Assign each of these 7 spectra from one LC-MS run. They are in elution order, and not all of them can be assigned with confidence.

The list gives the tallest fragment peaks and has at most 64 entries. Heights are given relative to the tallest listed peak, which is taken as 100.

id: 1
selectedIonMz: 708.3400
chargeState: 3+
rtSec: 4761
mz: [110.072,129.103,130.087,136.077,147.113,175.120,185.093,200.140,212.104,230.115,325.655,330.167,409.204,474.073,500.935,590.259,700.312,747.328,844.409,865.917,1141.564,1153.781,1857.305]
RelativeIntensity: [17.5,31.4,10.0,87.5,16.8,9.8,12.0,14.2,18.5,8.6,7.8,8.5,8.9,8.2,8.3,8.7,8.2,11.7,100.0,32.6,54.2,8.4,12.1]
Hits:
#1 QTYPPEHEPSIPENLEDK: 90%
Measured neutral mass: 2121.998 Da
Order not shown by the fragments: Q1-T2, P4-E8, P9-I11, P12-D17
Explained peaks:
844.41  y7+
136.08  imm. Y
1141.56  y10+
865.92  y15++
129.10  y1-H2O+
212.10  b2-H2O+
110.07  imm. H
147.11  y1+
185.09  internal-PS
130.09  y1-NH3+
590.26  internal-PPEHE
230.12  b2+

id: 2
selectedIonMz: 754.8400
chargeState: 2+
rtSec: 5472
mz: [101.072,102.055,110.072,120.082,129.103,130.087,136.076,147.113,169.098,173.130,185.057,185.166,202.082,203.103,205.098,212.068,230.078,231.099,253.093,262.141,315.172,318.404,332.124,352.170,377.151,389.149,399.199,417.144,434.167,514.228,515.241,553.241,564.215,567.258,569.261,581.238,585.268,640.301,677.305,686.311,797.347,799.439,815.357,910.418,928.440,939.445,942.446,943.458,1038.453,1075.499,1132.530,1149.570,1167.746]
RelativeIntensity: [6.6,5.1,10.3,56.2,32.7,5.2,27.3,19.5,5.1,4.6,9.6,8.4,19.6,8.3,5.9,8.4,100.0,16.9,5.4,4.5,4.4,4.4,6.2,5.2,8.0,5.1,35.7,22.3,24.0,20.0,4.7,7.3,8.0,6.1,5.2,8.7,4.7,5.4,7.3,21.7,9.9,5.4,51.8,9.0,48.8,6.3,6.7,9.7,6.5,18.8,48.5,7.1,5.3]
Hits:
#1 DNFGFIETAN(deam)HDK: 99%
Measured neutral mass: 1507.665 Da
Order not shown by the fragments: D1-N2
Explained peaks:
230.08  b2+
120.08  imm. F
815.36  y7+
928.44  y8+
1132.53  y10+
399.20  y3+
129.10  y1-H2O+
434.17  b4+
417.14  b4-NH3+
686.31  y6+
514.23  y4+
202.08  a2+
147.11  y1+
1075.50  y9+
231.10  internal-ET
110.07  imm. H
797.35  y7-H2O+
910.42  y8-H2O+
581.24  b5+
212.07  b2-H2O+
203.10  internal-ET-CO
377.15  b3+
564.22  b5-NH3+
553.24  a5+
677.31  b6-NH3+
567.26  y5-H2O+
205.10  internal-FG
640.30  y11++
253.09  internal-N(deam)H
130.09  y1-NH3+
102.06  imm. E
585.27  y5+
262.14  y2+

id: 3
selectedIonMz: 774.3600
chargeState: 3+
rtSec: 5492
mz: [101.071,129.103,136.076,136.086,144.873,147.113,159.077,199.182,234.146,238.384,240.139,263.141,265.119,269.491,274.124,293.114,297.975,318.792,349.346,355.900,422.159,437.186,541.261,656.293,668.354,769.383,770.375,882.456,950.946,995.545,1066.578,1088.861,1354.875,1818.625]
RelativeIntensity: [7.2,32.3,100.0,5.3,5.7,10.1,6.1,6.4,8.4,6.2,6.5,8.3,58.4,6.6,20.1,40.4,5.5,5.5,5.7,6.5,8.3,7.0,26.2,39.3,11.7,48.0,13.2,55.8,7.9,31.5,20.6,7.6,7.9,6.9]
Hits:
#1 YEEAEKDC(cam)TQAILLDGSYSK at M+1: 55%
#2 YEEAEKDC(cam)TQ(deam)AILLDGSYSK: 35%
Measured neutral mass: 2320.058 Da (M+1 peak)
Explained peaks, assuming the first:
136.08  imm. Y
265.12  a2+
882.46  y8+
769.38  y7+
293.11  b2+
656.29  y6+
129.10  y1-H2O+
995.55  y9+
541.26  y5+
1066.58  y10+
147.11  y1+
234.15  y2+
422.16  b3+
101.07  imm. Q

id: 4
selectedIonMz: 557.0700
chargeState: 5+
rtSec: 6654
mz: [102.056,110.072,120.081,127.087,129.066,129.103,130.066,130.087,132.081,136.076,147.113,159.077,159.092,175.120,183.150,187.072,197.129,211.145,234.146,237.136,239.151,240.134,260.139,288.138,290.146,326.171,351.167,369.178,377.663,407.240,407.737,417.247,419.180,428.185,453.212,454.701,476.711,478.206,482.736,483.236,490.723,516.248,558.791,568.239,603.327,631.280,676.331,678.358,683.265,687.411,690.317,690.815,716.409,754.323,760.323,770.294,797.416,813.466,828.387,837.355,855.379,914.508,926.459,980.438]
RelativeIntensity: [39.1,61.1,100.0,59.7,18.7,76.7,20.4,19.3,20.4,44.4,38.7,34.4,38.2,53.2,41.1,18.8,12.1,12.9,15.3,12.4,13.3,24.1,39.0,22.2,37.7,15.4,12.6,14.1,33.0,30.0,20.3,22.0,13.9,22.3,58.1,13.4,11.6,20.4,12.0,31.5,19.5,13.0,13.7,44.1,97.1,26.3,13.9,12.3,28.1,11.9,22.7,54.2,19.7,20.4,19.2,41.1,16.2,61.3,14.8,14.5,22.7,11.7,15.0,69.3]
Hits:
#1 QKEFDELVHWHSHKPLSDDYDR: 90%
Measured neutral mass: 2780.314 Da
Order not shown by the fragments: Q1-H9, W10-K14, P15-L16
Explained peaks:
120.08  imm. F
980.44  y8+
110.07  imm. H
453.21  y3+
175.12  y1+
136.08  imm. Y
568.24  y4+
770.29  y6+
102.06  imm. E
159.09  imm. W
290.15  y2+
683.27  y5+
631.28  b5-NH3+
240.13  b2-NH3+
490.72  y8++
760.32  b6-NH3+
828.39  y13++
369.18  b3-NH3+
239.15  b2-H2O+
516.25  b4-NH3+

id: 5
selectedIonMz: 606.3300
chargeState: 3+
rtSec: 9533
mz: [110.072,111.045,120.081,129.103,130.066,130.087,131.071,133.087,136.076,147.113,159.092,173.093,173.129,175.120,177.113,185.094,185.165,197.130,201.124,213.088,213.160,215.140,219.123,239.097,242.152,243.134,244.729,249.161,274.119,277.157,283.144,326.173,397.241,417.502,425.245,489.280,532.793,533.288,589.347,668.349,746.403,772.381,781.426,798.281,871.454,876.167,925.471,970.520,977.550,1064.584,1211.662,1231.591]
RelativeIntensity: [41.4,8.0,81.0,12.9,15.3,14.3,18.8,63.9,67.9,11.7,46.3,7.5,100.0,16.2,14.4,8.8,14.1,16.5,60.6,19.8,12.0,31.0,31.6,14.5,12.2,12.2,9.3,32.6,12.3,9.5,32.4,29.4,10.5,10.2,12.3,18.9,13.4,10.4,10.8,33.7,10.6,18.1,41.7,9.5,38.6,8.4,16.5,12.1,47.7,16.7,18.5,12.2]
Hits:
#1 SLIQYFSPVIQDHLR at M+1: 70%
#2 SLIQ(deam)YFSPVIQDHLR: 20%
Measured neutral mass: 1815.968 Da (M+1 peak)
Explained peaks, assuming the first:
173.13  a2+
120.08  imm. F
136.08  imm. Y
201.12  b2+
977.55  y8+
781.43  y6+
110.07  imm. H
668.35  y5+
489.28  y8++
1211.66  y10+
1064.58  y9+
197.13  internal-PV
175.12  y1+
185.17  internal-VI-CO
532.79  y9++
425.25  b4-NH3+
242.15  internal-IQ
213.16  internal-VI
185.09  internal-SP

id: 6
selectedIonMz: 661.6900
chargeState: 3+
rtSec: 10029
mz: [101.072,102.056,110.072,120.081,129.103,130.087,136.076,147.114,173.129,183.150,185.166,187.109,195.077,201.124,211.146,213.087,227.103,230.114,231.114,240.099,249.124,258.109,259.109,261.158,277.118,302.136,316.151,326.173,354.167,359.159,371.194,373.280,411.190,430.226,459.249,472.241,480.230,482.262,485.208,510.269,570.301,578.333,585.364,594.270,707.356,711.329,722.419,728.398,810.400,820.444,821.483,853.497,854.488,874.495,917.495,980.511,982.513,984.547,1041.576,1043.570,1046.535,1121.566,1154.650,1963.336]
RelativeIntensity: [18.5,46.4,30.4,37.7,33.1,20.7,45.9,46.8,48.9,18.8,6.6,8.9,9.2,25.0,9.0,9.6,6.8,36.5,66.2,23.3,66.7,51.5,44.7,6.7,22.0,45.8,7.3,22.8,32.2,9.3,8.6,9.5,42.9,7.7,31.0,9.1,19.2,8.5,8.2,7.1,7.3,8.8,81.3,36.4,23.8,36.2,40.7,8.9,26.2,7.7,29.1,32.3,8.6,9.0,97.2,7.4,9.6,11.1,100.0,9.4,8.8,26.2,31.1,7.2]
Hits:
#1 QELGVSDVLGYVHPDLLK at M+1: 90%
Measured neutral mass: 1982.048 Da (M+1 peak)
Order not shown by the fragments: Q1-E2, G4-V5, S6-V8, P14-D15
Explained peaks:
1041.58  y9+
585.36  y5+
258.11  b2+
147.11  y1+
102.06  imm. E
136.08  imm. Y
302.14  internal-VSD
411.19  b4-NH3+
722.42  y6+
230.11  a2+
711.33  b7-H2O+
129.10  y1-H2O+
354.17  b3-NH3+
1154.65  y10+
110.07  imm. H
821.48  y7+
810.40  b8-H2O+
240.10  b2-H2O+
326.17  internal-PDL
130.09  y1-NH3+
101.07  a1+
984.55  y8+
213.09  internal-PD
373.28  y3+
359.16  internal-GVSD
187.11  internal-VS
728.40  y13++
371.19  b3+
980.51  b10-H2O+

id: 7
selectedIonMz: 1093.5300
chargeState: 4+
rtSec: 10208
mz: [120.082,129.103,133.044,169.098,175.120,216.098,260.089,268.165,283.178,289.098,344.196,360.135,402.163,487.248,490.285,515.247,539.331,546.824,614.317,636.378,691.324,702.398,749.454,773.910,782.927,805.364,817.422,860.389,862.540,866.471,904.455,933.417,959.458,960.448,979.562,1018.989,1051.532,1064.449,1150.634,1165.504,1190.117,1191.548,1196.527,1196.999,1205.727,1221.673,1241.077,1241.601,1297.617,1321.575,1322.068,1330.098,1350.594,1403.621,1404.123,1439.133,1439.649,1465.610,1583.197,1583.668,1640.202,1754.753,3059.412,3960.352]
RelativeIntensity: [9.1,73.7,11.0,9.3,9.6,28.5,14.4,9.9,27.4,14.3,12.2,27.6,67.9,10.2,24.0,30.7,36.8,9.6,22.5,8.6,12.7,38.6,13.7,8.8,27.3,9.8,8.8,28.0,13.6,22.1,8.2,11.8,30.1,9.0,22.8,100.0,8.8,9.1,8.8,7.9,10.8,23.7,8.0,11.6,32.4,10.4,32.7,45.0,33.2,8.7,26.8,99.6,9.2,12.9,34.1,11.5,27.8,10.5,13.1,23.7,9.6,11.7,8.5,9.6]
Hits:
#1 NTKPPLSQLLIC(cam)QAFPAVAQC(cam)TLHTDDNATMQNGGEC(cam)LR at M+1: 90%
Measured neutral mass: 4370.091 Da (M+1 peak)
Order not shown by the fragments: N1-T2, P4-Q8, C12-Q13, P16-V18, A19-D26, N28-A29, G34-L38
Explained peaks:
1330.10  y24++
402.16  internal-DNAT
1404.12  y25++ iso1
1205.73  b11+
216.10  b2+
360.14  internal-C(cam)QA
782.93  b14++
1322.07  y24-NH3++ iso1
490.29  b9++
979.56  b9+
866.47  b8+
1583.20  y28++
1403.62  y25++
691.32  y6+
344.20  b3+
933.42  y8+
1439.13  y26++
133.04  imm. C(cam)
1465.61  y13+
268.17  internal-PAV
805.36  y7+
546.82  b10++
175.12  y1+
1350.59  y12+
120.08  imm. F
1064.45  y9+
773.91  b14-H2O++
1321.58  y24-NH3++
1196.53  y21++
1165.50  y10+

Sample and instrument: This sample is of Homo sapiens origin. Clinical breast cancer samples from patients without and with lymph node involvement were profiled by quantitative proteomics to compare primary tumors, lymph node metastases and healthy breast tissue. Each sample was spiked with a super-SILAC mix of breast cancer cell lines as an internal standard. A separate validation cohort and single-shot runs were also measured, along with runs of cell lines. Sample details: material: cell line. The proteins underwent trypsin digestion. The experiment used HCD for fragmentation.